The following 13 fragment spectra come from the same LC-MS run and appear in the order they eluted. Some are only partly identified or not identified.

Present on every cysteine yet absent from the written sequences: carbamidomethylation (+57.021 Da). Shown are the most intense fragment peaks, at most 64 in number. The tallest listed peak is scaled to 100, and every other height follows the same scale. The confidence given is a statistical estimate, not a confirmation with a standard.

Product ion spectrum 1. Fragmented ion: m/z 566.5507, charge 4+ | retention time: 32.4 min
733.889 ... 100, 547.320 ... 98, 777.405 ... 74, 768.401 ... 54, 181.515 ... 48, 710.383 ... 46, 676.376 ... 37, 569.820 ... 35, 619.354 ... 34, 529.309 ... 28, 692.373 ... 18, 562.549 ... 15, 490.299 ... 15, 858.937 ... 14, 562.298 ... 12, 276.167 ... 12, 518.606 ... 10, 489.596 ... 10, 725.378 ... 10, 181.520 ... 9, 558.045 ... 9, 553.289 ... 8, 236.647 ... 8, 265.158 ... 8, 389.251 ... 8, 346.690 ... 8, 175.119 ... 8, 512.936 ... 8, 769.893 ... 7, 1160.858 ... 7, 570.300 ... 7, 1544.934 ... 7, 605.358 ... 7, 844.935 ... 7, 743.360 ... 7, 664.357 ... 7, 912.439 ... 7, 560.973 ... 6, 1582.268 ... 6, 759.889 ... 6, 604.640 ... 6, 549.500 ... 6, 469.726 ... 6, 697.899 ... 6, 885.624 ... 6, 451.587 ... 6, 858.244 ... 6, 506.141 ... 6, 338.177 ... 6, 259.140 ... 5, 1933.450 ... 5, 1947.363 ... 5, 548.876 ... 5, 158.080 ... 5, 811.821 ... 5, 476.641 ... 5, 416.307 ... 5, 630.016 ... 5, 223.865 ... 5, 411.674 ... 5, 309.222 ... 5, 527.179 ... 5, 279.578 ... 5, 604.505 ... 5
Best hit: VRGEQILRGEVNDSYGTITR
Confidence in the match: very strong
Next best: -
Cleavages seen: 11 of 19
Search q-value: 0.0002
Identified fragments: 175.119 y1 +R | 276.167 y2 +T | 389.251 y3 +I | 490.299 y4 +T | 547.320 y5 +G | 710.383 y6 +Y | 912.439 y8 +DS | 570.300 b5 | 569.820 b10^2+ | 619.354 b11^2+ +V | 676.376 b12^2+ +N | 733.889 b13^2+ +D | 489.596 b13^3+ | 777.405 b14^2+ +S | 518.606 b14^3+ | 858.937 b15^2+ +Y | 259.140 y2-NH3 | 236.647 y4-H2O^2+ | 529.309 y5-H2O | 265.158 y5-H2O^2+ | 692.373 y6-H2O | 346.690 y6-H2O^2+ | 725.378 b13-NH3^2+ | 768.401 b14-H2O^2+ | 562.298 precursor-NH3^4+ | 562.549 precursor-NH3^4+ M+1

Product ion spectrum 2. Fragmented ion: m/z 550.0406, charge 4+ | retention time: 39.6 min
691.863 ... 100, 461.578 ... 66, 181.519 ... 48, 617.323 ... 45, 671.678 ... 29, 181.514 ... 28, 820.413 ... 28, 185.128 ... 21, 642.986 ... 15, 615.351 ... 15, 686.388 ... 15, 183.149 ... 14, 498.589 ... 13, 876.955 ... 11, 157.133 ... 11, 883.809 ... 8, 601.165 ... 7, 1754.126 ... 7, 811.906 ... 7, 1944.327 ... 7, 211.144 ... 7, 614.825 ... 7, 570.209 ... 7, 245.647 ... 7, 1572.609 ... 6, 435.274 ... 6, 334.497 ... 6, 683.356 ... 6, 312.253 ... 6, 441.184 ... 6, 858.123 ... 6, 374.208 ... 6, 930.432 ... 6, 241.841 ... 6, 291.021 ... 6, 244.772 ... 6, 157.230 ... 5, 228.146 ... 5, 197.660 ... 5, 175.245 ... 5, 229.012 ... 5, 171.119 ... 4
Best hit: IAYPLGAEPGQELHRSPFSK
Confidence in the match: strong
Next best: -
Cleavages seen: 8 of 19
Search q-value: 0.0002
Identified fragments: 614.825 y10^2+ | 691.863 y12^2+ +PG | 461.578 y12^3+ | 820.413 y15^2+ +GAE | 876.955 y16^2+ +L | 617.323 y17^3+ +P | 671.678 y18^3+ +Y | 185.128 b2 +IA | 615.351 b6 | 686.388 b7 +A | 683.356 y12-NH3^2+ | 811.906 y15-NH3^2+ | 157.133 a2 | 183.149 int. PL-CO | 211.144 int. PL | 374.208 int. YPL

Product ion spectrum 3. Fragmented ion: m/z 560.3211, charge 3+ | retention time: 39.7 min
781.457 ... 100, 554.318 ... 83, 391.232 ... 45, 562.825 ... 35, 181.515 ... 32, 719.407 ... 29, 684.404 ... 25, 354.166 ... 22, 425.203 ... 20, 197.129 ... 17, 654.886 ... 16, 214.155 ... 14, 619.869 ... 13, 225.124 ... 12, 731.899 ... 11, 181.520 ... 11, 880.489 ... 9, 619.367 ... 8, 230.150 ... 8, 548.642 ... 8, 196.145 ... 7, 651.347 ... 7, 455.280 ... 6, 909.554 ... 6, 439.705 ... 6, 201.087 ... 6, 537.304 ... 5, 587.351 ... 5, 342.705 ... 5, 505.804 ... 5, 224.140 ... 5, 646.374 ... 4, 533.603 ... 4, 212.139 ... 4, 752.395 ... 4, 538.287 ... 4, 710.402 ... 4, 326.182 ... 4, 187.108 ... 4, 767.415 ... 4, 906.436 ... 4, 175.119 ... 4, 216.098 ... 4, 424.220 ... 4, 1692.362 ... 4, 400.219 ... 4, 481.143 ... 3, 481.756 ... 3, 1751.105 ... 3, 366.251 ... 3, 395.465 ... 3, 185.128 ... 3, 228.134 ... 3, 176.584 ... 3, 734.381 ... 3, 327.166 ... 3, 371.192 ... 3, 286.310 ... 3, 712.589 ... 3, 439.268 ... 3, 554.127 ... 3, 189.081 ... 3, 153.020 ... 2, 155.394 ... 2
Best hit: QLEALNTKPPGELLR
Confidence in the match: very strong
Next best: -
Cleavages seen: 10 of 14
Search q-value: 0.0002
Identified fragments: 175.119 y1 +R | 587.351 y5 | 684.404 y6 +P | 342.705 y6^2+ | 781.457 y7 +P | 391.232 y7^2+ | 909.554 y8 +K | 455.280 y8^2+ | 505.804 y9^2+ +T | 562.825 y10^2+ +N | 619.367 y11^2+ +L | 654.886 y12^2+ +A | 719.407 y13^2+ +E | 371.192 b3 +QLE | 646.374 y12-NH3^2+ | 710.402 y13-H2O^2+ | 224.140 b2-H2O | 225.124 b2-NH3 | 354.166 b3-NH3 | 424.220 b4-H2O | 425.203 b4-NH3 | 537.304 b5-H2O | 538.287 b5-NH3 | 651.347 b6-H2O | 752.395 b7-H2O | 880.489 b8-H2O | 214.155 a2 | 554.318 precursor-H2O^3+ | 185.128 int. AL | 201.087 int. EA | 212.139 int. TK-H2O | 216.098 int. NT | 228.134 int. LN | 230.150 int. TK | 400.219 int. ALNT | 619.869 y11^2+ M+1

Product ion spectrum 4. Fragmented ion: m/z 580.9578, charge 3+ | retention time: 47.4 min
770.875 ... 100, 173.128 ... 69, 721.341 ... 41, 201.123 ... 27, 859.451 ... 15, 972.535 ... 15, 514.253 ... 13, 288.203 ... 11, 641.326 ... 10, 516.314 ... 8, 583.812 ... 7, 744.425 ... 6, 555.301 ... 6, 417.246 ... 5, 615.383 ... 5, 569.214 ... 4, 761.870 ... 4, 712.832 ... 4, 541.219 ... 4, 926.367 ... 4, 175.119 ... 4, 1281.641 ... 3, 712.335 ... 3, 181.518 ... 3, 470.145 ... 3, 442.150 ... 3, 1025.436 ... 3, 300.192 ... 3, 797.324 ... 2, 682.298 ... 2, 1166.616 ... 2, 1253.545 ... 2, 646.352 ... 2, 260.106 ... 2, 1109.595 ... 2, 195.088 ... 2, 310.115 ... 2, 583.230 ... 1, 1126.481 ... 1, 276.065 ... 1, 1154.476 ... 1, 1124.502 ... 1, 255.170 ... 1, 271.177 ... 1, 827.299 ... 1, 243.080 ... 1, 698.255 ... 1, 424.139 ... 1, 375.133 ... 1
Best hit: SIVCDGHLDEVVELR
Confidence in the match: very strong
Next best: -
Cleavages seen: 13 of 14
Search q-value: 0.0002
Identified fragments: 175.119 y1 +R | 288.203 y2 +L | 417.246 y3 +E | 516.314 y4 +V | 615.383 y5 +V | 744.425 y6 +E | 859.451 y7 +D | 972.535 y8 +L | 1109.595 y9 +H | 555.301 y9^2+ | 1166.616 y10 +G | 583.812 y10^2+ | 1281.641 y11 +D | 641.326 y11^2+ | 721.341 y12^2+ +C | 770.875 y13^2+ +V | 514.253 y13^3+ | 201.123 b2 +SI | 300.192 b3 +V | 1126.481 b10 | 271.177 y2-NH3 | 712.335 y12-H2O^2+ | 712.832 y12-NH3^2+ | 761.870 y13-H2O^2+ | 173.128 a2 | 195.088 int. GH | 260.106 int. VC | 276.065 int. CD | 310.115 int. DGH | 375.133 int. VCD | 470.145 int. CDGH

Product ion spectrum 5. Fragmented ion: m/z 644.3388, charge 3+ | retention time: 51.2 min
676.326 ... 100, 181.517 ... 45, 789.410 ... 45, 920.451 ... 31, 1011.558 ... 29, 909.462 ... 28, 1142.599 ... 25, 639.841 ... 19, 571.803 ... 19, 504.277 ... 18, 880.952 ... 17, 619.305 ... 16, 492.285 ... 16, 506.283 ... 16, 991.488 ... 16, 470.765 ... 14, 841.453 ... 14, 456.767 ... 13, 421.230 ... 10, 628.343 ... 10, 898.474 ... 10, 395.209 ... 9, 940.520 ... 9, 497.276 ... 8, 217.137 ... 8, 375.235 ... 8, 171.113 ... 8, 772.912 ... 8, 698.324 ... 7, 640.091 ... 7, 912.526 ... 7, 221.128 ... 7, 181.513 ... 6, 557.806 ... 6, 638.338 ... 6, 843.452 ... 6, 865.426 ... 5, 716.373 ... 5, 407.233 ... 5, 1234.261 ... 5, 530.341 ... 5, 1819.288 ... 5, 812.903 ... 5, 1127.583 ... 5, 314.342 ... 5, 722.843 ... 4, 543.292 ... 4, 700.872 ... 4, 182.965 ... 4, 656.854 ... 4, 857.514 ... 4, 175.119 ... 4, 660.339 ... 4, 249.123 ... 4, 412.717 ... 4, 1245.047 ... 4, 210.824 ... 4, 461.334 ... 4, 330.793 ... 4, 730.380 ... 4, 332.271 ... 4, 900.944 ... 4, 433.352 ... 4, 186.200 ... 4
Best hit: LGSELRGQVAMLGDELSR
Confidence in the match: very strong
Next best: -
Cleavages seen: 13 of 17
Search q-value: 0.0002
Identified fragments: 175.119 y1 +R | 375.235 y3 +LS | 504.277 y4 +E | 619.305 y5 +D | 676.326 y6 +G | 789.410 y7 +L | 395.209 y7^2+ | 920.451 y8 +M | 991.488 y9 +A | 716.373 y13^2+ | 772.912 y14^2+ +L | 880.952 y16^2+ +SE | 909.462 y17^2+ +G | 171.113 b2 +LG | 841.453 b8 | 421.230 b8^2+ | 940.520 b9 +V | 470.765 b9^2+ | 1011.558 b10 +A | 506.283 b10^2+ | 1142.599 b11 +M | 571.803 b11^2+ | 628.343 b12^2+ +L | 656.854 b13^2+ +G | 900.944 y17-NH3^2+ | 412.717 b8-NH3^2+ | 497.276 b10-H2O^2+ | 912.526 a9 | 638.338 precursor-H2O^3+

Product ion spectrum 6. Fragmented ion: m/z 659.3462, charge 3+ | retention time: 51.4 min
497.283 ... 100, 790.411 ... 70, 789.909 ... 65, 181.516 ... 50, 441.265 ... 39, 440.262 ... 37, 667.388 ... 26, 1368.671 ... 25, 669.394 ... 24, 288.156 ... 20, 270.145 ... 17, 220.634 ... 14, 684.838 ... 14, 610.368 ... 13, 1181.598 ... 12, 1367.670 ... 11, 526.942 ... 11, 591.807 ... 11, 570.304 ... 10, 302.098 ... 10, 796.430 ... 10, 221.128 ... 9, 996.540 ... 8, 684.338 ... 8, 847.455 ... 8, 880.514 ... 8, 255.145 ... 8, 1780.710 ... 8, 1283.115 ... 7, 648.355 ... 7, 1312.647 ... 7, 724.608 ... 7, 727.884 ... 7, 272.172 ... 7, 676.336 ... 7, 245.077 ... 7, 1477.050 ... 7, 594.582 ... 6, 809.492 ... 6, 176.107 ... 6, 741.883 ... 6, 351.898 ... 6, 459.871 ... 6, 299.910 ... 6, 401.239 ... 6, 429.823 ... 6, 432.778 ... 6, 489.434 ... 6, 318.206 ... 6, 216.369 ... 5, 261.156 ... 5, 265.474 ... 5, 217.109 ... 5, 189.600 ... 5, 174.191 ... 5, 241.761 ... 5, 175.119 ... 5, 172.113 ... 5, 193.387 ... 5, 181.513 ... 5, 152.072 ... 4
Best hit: FTLAHPLVDADEGLGPAPR
Confidence in the match: strong
Next best: -
Cleavages seen: 8 of 18
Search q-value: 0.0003
Identified fragments: 175.119 y1 +R | 272.172 y2 +P | 440.262 y4 +PA | 220.634 y4^2+ | 497.283 y5 +G | 610.368 y6 +L | 667.388 y7 +G | 796.430 y8 +E | 570.304 b5 | 255.145 y2-NH3 | 221.128 a2 | 302.098 int. DAD

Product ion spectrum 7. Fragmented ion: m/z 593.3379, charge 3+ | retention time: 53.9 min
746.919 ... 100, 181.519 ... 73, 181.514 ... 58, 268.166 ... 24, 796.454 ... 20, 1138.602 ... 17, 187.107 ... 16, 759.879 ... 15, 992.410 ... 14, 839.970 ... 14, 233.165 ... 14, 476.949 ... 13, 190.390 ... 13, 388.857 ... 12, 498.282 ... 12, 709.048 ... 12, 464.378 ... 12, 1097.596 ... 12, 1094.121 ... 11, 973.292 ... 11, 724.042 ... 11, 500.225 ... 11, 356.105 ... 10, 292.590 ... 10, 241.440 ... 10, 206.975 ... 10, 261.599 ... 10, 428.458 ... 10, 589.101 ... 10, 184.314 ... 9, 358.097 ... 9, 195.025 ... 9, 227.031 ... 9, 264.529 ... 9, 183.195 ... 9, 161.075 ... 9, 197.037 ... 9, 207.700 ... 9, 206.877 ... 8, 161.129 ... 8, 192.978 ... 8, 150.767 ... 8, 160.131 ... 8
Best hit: VSVPLVM(ox)HALLEQVAR
Confidence in the match: weak
Next best: -
Identified fragments: 746.919 y13^2+ | 498.282 y13^3+ | 796.454 y14^2+ +V | 839.970 y15^2+ +S | 187.107 b2 +VS | 268.166 b3-H2O

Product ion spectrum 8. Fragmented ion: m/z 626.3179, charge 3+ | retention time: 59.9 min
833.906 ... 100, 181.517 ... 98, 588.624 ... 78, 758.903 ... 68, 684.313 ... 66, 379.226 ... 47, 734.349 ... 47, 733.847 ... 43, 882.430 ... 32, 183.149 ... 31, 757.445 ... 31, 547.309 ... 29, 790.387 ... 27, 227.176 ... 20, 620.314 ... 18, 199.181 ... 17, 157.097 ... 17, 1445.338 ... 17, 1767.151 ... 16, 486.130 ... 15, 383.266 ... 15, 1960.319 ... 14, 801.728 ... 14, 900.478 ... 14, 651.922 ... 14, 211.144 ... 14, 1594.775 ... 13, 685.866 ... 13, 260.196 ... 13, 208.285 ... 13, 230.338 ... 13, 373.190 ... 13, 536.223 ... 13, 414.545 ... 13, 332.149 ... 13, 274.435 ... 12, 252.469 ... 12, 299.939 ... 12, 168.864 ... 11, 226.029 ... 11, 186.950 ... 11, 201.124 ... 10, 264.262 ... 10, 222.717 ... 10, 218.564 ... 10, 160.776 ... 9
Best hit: LPSLVTWTMMSDRPSR
Confidence in the match: strong
Next best: -
Cleavages seen: 5 of 15
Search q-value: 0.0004
Identified fragments: 684.313 y11^2+ | 733.847 y12^2+ +V | 790.387 y13^2+ +L | 833.906 y14^2+ +S | 882.430 y15^2+ +P | 588.624 y15^3+ | 211.144 b2 +LP | 183.149 a2 | 620.314 precursor-H2O^3+ | 734.349 y12^2+ M+1

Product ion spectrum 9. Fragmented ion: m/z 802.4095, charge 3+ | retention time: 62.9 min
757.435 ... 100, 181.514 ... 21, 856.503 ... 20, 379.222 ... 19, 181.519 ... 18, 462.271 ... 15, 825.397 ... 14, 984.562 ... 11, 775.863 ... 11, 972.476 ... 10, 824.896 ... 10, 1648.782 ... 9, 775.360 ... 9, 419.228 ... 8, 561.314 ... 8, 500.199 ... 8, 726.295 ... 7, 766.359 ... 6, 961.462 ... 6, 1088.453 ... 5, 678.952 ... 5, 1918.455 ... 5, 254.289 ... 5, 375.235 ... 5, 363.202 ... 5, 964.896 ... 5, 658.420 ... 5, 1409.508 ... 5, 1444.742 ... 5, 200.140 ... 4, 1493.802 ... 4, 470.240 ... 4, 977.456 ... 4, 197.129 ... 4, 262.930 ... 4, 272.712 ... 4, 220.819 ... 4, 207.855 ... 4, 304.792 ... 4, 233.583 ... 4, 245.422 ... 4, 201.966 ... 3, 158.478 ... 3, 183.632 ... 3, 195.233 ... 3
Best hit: AKYVPATDDPESFQVPVWSLR
Confidence in the match: strong
Next best: -
Cleavages seen: 9 of 20
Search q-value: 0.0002
Identified fragments: 375.235 y3 +SLR | 561.314 y4 +W | 757.435 y6 +PV | 379.222 y6^2+ | 856.503 y7 +V | 984.562 y8 +Q | 972.476 y17^2+ | 200.140 b2 +AK | 363.202 b3 +Y | 462.271 b4 +V | 961.462 b9 | 775.360 b14^2+ | 1648.782 b15 +V | 824.896 b15^2+ | 766.359 b14-H2O^2+ | 197.129 int. VP | 470.240 int. PVWS | 500.199 int. PATDD | 775.863 b14^2+ M+1 | 825.397 b15^2+ M+1

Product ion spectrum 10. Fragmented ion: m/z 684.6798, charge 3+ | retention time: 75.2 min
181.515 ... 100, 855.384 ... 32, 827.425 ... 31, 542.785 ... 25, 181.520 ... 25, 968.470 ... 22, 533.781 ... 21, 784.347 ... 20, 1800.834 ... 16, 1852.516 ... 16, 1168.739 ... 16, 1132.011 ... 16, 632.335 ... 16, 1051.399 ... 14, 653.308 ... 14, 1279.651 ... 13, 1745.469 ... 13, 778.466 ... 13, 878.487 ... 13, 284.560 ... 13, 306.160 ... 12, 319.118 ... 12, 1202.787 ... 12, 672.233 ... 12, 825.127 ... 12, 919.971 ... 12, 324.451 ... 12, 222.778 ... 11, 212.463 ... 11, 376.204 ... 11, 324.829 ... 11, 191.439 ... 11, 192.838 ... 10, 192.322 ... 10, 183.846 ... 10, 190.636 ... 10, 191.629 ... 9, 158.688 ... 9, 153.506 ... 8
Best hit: ERLEEAVKELAMFAEMR
Confidence in the match: strong
Next best: -
Cleavages seen: 6 of 16
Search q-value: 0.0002
Identified fragments: 306.160 y2 +MR | 653.308 y5 +FAE | 784.347 y6 +M | 855.384 y7 +A | 968.470 y8 +L | 827.425 b7 | 542.785 b9^2+ +KE | 533.781 b9-H2O^2+

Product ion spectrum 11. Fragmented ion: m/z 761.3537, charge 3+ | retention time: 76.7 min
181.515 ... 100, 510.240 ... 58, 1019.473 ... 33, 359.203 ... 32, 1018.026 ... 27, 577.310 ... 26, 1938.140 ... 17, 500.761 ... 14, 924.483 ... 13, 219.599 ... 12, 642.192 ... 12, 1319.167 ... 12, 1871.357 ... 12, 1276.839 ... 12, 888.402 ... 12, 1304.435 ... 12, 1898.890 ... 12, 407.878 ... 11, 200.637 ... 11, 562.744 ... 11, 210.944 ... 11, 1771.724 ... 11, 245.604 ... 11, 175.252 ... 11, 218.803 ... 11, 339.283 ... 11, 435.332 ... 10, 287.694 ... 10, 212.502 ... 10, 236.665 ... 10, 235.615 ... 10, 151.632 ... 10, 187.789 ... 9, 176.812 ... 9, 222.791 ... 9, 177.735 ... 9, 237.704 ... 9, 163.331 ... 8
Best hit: IGSQAGWMGVFEPCNAFAPSR
Confidence in the match: weak
Next best: -
Identified fragments: 359.203 y3 +PSR | 577.310 y5 +FA | 1019.473 y9 | 510.240 y9^2+ | 888.402 b9

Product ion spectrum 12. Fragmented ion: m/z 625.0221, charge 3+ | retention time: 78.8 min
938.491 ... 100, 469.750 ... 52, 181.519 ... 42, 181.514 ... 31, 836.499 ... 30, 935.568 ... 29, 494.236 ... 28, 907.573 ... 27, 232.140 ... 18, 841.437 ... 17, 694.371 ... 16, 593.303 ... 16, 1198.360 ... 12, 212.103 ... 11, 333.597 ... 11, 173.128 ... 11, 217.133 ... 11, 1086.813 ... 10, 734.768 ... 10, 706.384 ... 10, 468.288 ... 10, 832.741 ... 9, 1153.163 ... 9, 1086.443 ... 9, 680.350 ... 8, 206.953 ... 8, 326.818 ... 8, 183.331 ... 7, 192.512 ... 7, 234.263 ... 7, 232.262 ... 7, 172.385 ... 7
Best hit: LRELIPNVPFQMLFR
Confidence in the match: strong
Next best: -
Cleavages seen: 4 of 14
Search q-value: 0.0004
Identified fragments: 694.371 y5 | 841.437 y6 +F | 938.491 y7 +P | 469.750 y7^2+ | 836.499 b7 | 935.568 b8 +V | 468.288 b8^2+ | 907.573 a8 | 212.103 int. PN

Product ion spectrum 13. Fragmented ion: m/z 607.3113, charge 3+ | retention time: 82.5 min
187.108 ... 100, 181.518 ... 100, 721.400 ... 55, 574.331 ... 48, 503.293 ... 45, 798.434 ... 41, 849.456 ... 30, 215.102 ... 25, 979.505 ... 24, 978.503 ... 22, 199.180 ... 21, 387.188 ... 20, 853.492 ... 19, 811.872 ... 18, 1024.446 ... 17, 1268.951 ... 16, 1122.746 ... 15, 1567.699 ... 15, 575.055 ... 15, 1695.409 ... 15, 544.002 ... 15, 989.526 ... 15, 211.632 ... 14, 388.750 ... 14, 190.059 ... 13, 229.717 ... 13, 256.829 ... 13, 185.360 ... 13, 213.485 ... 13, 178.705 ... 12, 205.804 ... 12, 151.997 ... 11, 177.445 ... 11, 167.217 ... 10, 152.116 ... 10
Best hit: DVSLADLQEQFASLQR
Confidence in the match: strong
Next best: -
Cleavages seen: 6 of 15
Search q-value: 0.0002
Identified fragments: 503.293 y4 | 574.331 y5 +A | 721.400 y6 +F | 849.456 y7 +Q | 978.503 y8 +E | 215.102 b2 +DV | 187.108 a2 | 387.188 int. SLAD | 979.505 y8 M+1

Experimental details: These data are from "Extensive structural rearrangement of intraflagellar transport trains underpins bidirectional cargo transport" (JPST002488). Origin (species): Chlamydomonas reinhardtii. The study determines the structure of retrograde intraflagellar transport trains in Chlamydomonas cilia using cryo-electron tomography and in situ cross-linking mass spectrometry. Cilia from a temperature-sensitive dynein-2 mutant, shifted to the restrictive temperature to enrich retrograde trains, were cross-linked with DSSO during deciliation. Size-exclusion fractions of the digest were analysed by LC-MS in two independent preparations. Proteins were digested with trypsin. MS instrument: Orbitrap Eclipse.